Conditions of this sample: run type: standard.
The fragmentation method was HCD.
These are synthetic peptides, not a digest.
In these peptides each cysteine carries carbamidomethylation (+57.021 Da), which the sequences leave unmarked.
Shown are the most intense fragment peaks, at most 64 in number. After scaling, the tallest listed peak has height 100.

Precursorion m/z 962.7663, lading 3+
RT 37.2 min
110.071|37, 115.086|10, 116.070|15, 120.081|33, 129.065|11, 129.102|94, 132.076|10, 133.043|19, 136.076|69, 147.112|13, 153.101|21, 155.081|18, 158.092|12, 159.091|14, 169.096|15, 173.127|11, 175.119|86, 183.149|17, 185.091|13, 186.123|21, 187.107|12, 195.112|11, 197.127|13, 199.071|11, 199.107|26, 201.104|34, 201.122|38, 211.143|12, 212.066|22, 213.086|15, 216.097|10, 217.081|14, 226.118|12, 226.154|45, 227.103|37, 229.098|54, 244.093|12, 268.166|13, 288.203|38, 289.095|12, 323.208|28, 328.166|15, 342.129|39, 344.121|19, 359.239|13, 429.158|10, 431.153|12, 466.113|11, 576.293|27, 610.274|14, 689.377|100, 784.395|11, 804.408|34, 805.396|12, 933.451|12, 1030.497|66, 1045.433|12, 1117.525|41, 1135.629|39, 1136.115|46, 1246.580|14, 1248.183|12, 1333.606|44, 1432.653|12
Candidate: NNDSSVGKSSSYPMVSESPEDLGCALR
Conf.: near certain, 99%
Modifications: only the fixed ones
Monoisotopic mass: 2885.2808 Da
Precursor error: -1.3 ppm
Backbone bonds with an ion: 14 of 26
Ions assigned:
110.071|37 = none, 115.086|10 = none, 116.070|15 = none, 120.081|33 = none, 129.065|11 = none, 129.102|94 = none, 132.076|10 = none, 133.043|19 = imm(C(cam)), 136.076|69 = imm(Y), 147.112|13 = none, 153.101|21 = none, 155.081|18 = none, 158.092|12 = y1-NH3, 159.091|14 = none, 169.096|15 = none, 173.127|11 = none, 175.119|86 = y1, 183.149|17 = none, 185.091|13 = none, 186.123|21 = none, 187.107|12 = none, 195.112|11 = none, 197.127|13 = none, 199.071|11 = none, 199.107|26 = none, 201.104|34 = none, 201.122|38 = none, 211.143|12 = none, 212.066|22 = b2-NH3, 213.086|15 = none, 216.097|10 = none, 217.081|14 = none, 226.118|12 = none, 226.154|45 = none, 227.103|37 = none, 229.098|54 = none, 244.093|12 = none, 268.166|13 = none, 288.203|38 = y2, 289.095|12 = internal-GCA, 323.208|28 = none, 328.166|15 = none, 342.129|39 = internal-PED, 344.121|19 = b3, 359.239|13 = y3, 429.158|10 = none, 431.153|12 = b4, 466.113|11 = none, 576.293|27 = y5, 610.274|14 = none, 689.377|100 = y6, 784.395|11 = none, 804.408|34 = y7, 805.396|12 = none, 933.451|12 = y8, 1030.497|66 = y9, 1045.433|12 = none, 1117.525|41 = y10, 1135.629|39 = none, 1136.115|46 = none, 1246.580|14 = y11, 1248.183|12 = none, 1333.606|44 = y12, 1432.653|12 = y13